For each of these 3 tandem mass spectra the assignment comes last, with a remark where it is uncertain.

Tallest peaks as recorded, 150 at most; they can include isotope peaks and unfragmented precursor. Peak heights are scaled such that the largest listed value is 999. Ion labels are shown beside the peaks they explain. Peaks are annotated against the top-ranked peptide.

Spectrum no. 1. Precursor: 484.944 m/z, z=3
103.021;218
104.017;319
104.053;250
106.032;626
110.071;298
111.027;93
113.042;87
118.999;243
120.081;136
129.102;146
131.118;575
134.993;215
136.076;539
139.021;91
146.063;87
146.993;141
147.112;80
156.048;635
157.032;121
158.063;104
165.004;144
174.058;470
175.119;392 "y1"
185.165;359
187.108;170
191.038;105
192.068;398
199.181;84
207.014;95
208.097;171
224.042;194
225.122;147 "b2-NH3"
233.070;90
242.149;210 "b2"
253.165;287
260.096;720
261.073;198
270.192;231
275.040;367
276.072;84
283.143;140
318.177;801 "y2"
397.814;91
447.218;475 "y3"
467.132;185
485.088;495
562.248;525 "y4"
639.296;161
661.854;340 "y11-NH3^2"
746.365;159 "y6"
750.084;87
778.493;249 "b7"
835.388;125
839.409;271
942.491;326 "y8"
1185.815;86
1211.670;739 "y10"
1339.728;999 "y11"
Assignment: IQLRPVAIDEE[Methyl]R
Reliability: likely, 80%
Not ruled out: IQLRPVAIDE[Methyl]ER (unlikely, 10%)
The site of the modification is ambiguous.
Protein: Dihydrolipoyllysine-residue succinyltransferase component of 2-oxoglutarate dehydrogenase complex (odhB, P16263)

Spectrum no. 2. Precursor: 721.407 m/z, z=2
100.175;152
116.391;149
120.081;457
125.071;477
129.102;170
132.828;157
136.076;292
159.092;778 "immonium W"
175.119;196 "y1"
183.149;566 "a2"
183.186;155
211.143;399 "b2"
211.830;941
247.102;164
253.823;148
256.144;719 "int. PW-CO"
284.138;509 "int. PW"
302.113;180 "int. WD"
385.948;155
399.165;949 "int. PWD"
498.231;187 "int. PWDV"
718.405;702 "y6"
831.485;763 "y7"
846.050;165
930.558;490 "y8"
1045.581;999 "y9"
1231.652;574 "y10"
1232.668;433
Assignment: IPWDVLE[Methyl]VISTR
Reliability: likely, 80%
Not ruled out: another sequence or form (unlikely, 20%)

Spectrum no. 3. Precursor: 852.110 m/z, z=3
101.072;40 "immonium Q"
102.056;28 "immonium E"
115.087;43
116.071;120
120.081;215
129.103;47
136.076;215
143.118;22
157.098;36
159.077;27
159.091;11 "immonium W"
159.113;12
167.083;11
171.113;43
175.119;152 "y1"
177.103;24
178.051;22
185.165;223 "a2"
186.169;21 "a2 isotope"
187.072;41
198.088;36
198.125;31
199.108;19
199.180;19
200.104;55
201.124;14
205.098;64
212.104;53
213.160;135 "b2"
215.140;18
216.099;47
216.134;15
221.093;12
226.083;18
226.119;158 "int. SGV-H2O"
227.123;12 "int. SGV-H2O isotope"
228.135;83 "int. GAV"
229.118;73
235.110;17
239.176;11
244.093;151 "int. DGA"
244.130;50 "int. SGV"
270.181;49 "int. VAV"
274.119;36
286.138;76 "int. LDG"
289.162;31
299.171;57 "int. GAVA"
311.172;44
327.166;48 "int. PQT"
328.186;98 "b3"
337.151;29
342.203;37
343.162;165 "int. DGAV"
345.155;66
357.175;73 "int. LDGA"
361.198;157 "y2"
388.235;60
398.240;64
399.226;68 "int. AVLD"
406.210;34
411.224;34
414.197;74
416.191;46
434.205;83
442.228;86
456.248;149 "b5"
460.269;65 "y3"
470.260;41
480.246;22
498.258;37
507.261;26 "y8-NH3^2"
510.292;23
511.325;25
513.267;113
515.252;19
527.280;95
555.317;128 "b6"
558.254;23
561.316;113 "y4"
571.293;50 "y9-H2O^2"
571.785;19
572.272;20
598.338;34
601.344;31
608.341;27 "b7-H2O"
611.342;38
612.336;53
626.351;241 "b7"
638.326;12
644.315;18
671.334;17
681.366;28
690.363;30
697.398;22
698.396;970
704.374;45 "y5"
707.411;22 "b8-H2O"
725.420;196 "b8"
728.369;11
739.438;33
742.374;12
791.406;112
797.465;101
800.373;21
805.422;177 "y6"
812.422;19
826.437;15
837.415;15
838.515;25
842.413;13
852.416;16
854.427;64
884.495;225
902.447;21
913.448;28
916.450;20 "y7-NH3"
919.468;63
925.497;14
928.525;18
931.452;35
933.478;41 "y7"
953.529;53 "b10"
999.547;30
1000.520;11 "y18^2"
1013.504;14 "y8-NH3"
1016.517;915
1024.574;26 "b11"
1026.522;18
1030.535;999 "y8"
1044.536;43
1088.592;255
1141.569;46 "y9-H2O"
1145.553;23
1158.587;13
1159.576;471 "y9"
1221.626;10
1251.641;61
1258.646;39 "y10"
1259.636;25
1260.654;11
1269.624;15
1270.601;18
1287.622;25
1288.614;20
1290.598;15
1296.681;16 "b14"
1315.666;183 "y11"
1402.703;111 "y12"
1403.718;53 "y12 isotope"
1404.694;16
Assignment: VLDGAVAVLDAQSGVEPQTE[Methyl]TVWR
Reliability: likely, 80%
Not ruled out: VLDGAVAVLDAQSGVE[Methyl]PQTETVWR (unlikely, 5%)
The site of the modification is ambiguous.
Protein: Elongation factor G (fusA, P80868)

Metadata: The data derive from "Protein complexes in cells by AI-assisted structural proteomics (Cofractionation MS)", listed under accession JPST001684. Source species: Bacillus subtilis subsp. subtilis str. 168. The digestion used trypsin. Instrument used: Q Exactive.